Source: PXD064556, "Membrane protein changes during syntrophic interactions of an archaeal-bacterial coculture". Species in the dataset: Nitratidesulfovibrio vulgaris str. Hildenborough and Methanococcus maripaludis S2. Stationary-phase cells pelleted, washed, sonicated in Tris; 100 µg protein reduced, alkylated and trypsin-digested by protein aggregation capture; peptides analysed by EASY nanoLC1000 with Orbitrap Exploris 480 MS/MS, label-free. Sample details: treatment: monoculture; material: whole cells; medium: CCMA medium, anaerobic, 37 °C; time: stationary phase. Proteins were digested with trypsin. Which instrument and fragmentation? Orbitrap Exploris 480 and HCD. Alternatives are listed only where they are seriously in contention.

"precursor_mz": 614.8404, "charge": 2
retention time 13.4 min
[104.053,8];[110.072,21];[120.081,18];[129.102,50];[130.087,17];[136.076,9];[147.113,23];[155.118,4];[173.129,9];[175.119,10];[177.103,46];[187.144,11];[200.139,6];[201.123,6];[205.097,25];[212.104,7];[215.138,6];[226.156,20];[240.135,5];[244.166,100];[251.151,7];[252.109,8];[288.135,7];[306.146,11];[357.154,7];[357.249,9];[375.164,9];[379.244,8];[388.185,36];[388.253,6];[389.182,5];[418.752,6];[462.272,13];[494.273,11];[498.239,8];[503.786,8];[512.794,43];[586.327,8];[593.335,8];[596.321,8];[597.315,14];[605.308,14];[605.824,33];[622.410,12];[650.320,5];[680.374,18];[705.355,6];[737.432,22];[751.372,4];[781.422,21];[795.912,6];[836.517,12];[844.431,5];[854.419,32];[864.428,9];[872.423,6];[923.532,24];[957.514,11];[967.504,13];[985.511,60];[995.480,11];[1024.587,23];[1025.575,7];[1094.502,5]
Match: GFTSVDKHLPK (confidence 99%)
Elemental formula: C56H89N15O16
Calculated monoisotopic mass: 1227.6612 Da
Bonds covered: 9 of 10
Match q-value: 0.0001
Taxon: Methanococcus maripaludis
Peaks accounted for: {"y1": 147.113, "y2": 244.166, "y3": 357.249, "y5": 622.410, "y6": 737.432, "y7++": 418.752, "y8": 923.532, "y8++": 462.272, "y9": 1024.587, "y9++": 512.794, "y10++": 586.327, "b2": 205.097, "b3": 306.146, "b8": 872.423, "b9": 985.511, "y1-H2O": 129.102, "y1-NH3": 130.087, "y2-H2O": 226.156, "y9-H2O++": 503.786, "b3-H2O": 288.135, "b4-H2O": 375.164, "b8-H2O": 854.419, "b9-H2O": 967.504, "a2": 177.103, "a8": 844.431, "a9": 957.514, "internal HL": 251.151, "internal KHL": 379.244, "internal DKHL": 494.273, "H immonium": 110.072, "F immonium": 120.081}